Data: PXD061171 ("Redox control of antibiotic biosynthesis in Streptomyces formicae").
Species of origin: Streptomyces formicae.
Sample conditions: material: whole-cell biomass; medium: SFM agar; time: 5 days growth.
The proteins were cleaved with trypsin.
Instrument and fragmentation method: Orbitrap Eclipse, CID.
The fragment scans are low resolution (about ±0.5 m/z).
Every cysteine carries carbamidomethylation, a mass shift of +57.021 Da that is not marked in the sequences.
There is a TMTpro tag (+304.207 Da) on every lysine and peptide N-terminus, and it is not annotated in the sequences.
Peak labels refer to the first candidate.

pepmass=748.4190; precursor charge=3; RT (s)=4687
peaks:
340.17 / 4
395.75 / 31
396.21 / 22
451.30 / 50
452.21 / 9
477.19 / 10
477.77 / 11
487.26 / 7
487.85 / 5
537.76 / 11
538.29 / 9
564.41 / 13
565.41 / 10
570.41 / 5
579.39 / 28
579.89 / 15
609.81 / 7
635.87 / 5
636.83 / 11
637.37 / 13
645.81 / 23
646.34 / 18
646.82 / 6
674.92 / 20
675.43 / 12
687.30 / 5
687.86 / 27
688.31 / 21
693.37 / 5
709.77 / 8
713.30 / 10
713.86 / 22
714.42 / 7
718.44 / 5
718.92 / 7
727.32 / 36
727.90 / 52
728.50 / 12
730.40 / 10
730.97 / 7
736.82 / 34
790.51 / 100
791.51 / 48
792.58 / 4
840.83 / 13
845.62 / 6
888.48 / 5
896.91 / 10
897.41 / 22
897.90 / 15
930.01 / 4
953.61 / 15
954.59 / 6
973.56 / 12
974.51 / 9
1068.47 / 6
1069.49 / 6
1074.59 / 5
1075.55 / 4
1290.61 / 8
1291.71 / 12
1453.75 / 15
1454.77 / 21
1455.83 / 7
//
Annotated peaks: 451.30: y1 +K; 564.41: y2 +I; 693.37: y3 +E; 790.51: y4 +P; 395.75: y4^2; 953.61: y5 +Y; 477.19: y5^2; 1068.47: y6 +D; 635.87: y8^2 +TT; 730.40: b4; 845.62: b5 +D; 973.56: b7 +GA; 487.26: b7^2; 1074.59: b8 +T; 537.76: b8^2; 1290.61: b10 +TD; 645.81: b10^2; 1453.75: b11 +Y; 727.32: b11^2; 840.83: b13^2 +PE; 897.41: b14^2 +I; 675.43: y3-H2O; 579.39: b9-H2O^2; 636.83: b10-H2O^2; 718.44: b11-H2O^2; 452.21: y1 isotope; 791.51: y4 isotope; 954.59: y5 isotope; 974.51: b7 isotope
Proposed peptide: ALQLDGATTDYPEIK, 99%
Modifications: only the fixed ones; Formula: C88[13C]14H165N19[15N]4O32; Error: +0.4 ppm; Intensity explained: 54%; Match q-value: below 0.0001; From protein: Glycerophosphoryl diester phosphodiesterase (KY5_0934, A0A291Q2W4); Protein positions: 195-209; Protein's organism: Streptomyces formicae; Neutral mass: 2242.235 Da